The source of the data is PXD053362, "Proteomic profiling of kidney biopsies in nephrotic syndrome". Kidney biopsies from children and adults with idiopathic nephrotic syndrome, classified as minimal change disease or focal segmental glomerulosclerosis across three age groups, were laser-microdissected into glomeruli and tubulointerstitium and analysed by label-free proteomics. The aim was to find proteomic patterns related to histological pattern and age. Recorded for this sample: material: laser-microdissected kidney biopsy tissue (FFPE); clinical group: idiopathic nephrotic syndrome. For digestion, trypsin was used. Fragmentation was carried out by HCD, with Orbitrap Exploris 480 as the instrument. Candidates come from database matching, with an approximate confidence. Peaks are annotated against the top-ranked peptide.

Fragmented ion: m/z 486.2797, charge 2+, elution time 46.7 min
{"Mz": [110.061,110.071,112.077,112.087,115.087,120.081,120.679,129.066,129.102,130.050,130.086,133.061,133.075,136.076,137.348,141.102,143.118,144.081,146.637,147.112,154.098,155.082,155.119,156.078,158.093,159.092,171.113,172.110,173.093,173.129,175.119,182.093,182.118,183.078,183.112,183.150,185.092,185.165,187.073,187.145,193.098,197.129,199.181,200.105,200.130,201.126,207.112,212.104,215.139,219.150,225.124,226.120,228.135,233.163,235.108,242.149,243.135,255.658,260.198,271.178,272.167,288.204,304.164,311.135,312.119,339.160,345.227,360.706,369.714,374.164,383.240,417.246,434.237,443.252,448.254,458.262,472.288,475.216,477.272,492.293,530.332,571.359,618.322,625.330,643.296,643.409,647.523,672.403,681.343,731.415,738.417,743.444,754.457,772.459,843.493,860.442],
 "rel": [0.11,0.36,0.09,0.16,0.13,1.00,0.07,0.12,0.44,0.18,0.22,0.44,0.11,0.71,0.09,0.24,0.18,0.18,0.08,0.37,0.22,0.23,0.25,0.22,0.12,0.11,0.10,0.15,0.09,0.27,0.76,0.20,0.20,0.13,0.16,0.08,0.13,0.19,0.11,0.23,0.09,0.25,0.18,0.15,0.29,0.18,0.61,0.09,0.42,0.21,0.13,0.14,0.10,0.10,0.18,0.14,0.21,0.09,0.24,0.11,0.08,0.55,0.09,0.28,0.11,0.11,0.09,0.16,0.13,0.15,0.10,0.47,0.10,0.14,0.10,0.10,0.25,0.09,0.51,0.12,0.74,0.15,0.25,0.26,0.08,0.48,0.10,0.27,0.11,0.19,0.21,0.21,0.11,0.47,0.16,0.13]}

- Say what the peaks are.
  y1 175.119; y2 288.204; y3 417.246; y4 530.332; y5 643.409; y6 772.459; y7 843.493; b2 200.105; y1-NH3 158.093; y2-NH3 271.178; y6-H2O 754.457; b2-H2O 182.093; b2-NH3 183.078; b3-H2O 311.135; b3-NH3 312.119; a2 172.110; precursor-H2O++ 477.272; imm(R-NH3) 112.087

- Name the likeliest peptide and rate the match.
  QAEIIELR, high